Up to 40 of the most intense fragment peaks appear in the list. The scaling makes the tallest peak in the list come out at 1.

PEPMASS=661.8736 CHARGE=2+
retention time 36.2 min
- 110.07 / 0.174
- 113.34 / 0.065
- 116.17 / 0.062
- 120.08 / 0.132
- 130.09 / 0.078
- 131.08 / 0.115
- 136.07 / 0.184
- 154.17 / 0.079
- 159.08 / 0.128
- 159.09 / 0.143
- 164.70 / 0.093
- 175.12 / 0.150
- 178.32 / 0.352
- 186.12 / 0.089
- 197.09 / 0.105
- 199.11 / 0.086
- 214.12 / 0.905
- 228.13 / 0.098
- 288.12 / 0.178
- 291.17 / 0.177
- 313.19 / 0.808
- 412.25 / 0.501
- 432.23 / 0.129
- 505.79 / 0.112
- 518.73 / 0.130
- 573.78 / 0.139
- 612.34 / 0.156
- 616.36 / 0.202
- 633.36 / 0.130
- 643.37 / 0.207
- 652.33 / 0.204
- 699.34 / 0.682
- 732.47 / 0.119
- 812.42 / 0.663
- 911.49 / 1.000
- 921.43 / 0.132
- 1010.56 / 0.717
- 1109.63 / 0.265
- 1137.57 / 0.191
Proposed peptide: VNVVVIGHVDSGK 0.99
Mods: none | Molecular formula: C58H99N17O18 | Backbone bonds with an ion: 7 of 12 | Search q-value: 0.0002 | Measured neutral mass: 1321.733 Da | Specificity: one end was not made by the enzyme | Residues the ladder does not order: G7-D10, S11-K13
Fragment annotation:
Imm-H 110.07
y1-NH3 130.09
a2 186.12
b2-NH3 197.09
b2 214.12
y3 291.17
b3 313.19
b4 412.25
y10^2 505.79
y12^2 612.34
y7 699.34
y8 812.42
y9 911.49
y10 1010.56
y11 1109.63

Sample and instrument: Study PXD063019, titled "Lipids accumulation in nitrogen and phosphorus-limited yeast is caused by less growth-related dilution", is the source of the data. Organisms in this study: Yarrowia lipolytica and Rhodotorula toruloides. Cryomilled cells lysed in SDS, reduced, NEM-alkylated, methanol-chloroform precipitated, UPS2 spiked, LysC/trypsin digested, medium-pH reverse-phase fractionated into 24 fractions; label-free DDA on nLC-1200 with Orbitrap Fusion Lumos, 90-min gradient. Enzyme used for proteolysis: trypsin. Fragmentation: HCD.